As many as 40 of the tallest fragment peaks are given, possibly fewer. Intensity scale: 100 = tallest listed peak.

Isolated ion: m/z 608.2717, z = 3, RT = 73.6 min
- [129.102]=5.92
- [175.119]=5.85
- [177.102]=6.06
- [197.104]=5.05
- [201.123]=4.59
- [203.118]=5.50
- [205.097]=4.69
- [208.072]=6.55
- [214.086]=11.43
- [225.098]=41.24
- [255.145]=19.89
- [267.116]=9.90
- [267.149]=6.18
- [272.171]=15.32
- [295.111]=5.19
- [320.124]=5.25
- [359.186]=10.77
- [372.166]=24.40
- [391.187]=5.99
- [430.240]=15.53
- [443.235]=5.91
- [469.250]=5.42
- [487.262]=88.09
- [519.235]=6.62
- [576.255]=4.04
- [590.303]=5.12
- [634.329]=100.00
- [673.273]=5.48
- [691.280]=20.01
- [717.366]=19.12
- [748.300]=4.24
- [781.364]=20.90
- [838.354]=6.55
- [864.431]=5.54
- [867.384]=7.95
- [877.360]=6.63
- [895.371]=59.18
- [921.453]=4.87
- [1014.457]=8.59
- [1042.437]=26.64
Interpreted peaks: 175.12: y1, 272.17: y2, 430.24: y4, 487.26: y5, 634.33: y6, 781.36: y7, 391.19: y7 2+, 225.10: b2, 372.17: b3, 519.24: b4, 576.26: b5, 691.28: b6, 838.35: b7, 895.37: b8, 1042.44: b9, 255.15: y2-NH3, 469.25: y5-H2O, 717.37: y7-CH4SO, 359.19: y7-CH4SO 2+, 864.43: y8-CH4SO, 921.45: y9-CH4SO, 673.27: b6-H2O, 877.36: b8-H2O, 197.10: a2, 177.10: internal-FG-CO, 205.10: internal-FG, 267.12: internal-FM[Oxidation]-CO, 295.11: internal-FM[Oxidation], 320.12: internal-FGD
First choice: SHFFGDFGFM[Oxidation]FGGTPR
Match confidence: secure
Could also be: none
Modifications: oxidation on M10
Formula: C86H111N21O22S
Intensity explained: 89%
Cleavages seen: 13 of 15
Protein's organism: Mus musculus
Measured neutral mass: 1821.793 Da
Order not shown by the fragments: S1-H2, G13-T14

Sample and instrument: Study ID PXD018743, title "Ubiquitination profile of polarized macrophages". The sample derives from Mus musculus. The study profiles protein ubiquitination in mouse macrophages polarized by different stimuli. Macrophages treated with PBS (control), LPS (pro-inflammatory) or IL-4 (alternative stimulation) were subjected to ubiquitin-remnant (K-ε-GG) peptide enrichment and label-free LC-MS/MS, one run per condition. The sample: material: macrophages; treatment: lipopolysaccharide; extract: K-ε-GG ubiquitin remnant peptide enrichment. Cleavage enzyme: trypsin. Peptides were fragmented with HCD and the spectra were recorded on Q Exactive.